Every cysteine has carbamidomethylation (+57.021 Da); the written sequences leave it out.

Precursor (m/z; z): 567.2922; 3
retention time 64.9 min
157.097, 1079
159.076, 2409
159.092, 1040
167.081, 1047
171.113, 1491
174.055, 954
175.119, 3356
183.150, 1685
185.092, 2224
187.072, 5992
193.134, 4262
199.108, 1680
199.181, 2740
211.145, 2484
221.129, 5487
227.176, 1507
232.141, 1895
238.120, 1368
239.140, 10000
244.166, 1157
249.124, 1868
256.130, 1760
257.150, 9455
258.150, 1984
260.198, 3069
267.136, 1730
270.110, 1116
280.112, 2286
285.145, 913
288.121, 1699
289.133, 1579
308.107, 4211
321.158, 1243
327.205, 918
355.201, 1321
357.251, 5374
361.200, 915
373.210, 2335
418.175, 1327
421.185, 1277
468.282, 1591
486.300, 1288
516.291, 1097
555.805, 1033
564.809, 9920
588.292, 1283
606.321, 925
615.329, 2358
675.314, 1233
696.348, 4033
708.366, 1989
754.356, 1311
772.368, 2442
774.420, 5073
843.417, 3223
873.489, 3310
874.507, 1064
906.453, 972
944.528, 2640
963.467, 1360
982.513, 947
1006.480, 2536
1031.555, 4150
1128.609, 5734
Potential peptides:
1. (ac)-ELGETPSAVCKEPLK: 75%
What each peak is: int. PSA-H2O (238.120); int. PSA (256.130); a2 (257.150); y2 (260.198); b2-H2O (267.136); int. GET-H2O (270.110); b2 (285.145); int. GET (288.121); int. KEP (355.201); y3 (357.251); int. CKE (418.175); y4-H2O (468.282); y10-H2O²⁺ (555.805); y10²⁺ (564.809); y11²⁺ (615.329); y13²⁺ (708.366); y6 (774.420); y7 (873.489); y8 (944.528); y9 (1031.555); y10 (1128.609)

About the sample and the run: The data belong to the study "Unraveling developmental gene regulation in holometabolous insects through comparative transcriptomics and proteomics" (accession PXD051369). The material is from Bombyx mori. Experimental condition: material: whole animal; time: pupa, day 3 post-pupation; stage: pupa. The digest was prepared with trypsin. Precursors were fragmented using HCD; instrument: Orbitrap Exploris 480.